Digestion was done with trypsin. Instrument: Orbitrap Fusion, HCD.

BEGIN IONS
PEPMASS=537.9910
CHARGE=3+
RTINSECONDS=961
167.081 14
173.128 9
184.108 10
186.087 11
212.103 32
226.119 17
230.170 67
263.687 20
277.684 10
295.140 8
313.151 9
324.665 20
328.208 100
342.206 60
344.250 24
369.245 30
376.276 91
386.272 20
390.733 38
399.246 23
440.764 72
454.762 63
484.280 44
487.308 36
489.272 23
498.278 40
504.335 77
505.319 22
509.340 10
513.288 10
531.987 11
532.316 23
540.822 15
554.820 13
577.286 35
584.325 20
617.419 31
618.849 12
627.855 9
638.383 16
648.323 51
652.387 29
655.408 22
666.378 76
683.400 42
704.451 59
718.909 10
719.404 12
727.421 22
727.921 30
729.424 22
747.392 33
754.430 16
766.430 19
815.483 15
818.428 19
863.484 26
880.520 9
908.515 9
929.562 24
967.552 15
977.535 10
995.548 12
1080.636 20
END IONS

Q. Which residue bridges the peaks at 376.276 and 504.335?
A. The match is glutamine (Q): gap 128.059, residue mass 128.059.

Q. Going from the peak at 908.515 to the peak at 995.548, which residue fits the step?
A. The separation is 87.033, consistent with serine (S) at residue mass 87.032.

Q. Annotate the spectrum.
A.
y1 376.276
y2 504.335
y3 617.419
y4 704.451
y6 929.562
b1 386.272
b3²⁺ 277.684
b4 683.400
b4²⁺ 342.206
b5²⁺ 390.733
b6 908.515
b6²⁺ 454.762
b7 995.548
b7²⁺ 498.278
b8²⁺ 554.820
b9²⁺ 618.849
y2-NH3 487.308
y5-NH3 815.483
b4-NH3 666.378
b7-H2O 977.535
b7-H2O²⁺ 489.272
a4 655.408
a6 880.520
a7 967.552
prec-H2O³⁺ 531.987
prec-NH3³⁺ 532.316
internal PQ 226.119
internal PQS-H2O 295.140
internal PQS 313.151
cleaved tag 230.170

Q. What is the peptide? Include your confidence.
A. (tmt)-RPAEPQSLQK(tmt)
Confidence in the match: 99%
Lower-ranked matches: none

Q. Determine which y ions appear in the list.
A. y1, y2, y3, y4 and y6.

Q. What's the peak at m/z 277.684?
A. What appears at m/z 277.684 is b3²⁺, namely the first 3 residues (RPA), charge 2+.